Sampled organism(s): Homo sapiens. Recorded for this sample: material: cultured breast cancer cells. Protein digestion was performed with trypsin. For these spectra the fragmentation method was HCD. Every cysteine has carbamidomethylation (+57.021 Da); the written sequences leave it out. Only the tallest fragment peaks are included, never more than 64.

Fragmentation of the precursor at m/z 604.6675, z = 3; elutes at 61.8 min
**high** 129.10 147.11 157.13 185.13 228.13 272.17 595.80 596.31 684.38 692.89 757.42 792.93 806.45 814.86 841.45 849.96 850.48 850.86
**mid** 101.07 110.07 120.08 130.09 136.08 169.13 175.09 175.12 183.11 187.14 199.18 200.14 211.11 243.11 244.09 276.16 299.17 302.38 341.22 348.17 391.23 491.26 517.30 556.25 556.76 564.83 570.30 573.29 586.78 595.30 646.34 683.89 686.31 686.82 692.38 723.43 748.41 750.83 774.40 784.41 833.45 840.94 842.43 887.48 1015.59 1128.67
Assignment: INAEQQLKIQELQEK
Match confidence: 99%
Modified residues: none
Calculated mass: 1810.9789 Da
Error: +1.0 ppm
Intensity explained: 51%
Protein match: Citron Rho-interacting kinase (CIT, O14578)
Species: Homo sapiens
Residues whose order the peaks leave open: L12-Q13
Annotation: y1 = 147.11; y2 = 276.16; y4 = 517.30; y5 = 646.34; y6 = 774.40; y7 = 887.48; y8 = 1015.59; y9 = 1128.67; y9^2 = 564.83; y11^2 = 692.89; y12^2 = 757.42; y13^2 = 792.93; y14^2 = 849.96; b2 = 228.13; b3 = 299.17; b14^2 = 833.45; y1-18 = 129.10; y1-17 = 130.09; y11-18^2 = 683.89; y11-17^2 = 684.38; y12-18^2 = 748.41; y13-17^2 = 784.41; y14-18^2 = 840.94; y14-17^2 = 841.45; b2-17 = 211.11; a2 = 200.14; imm(Q) = 101.07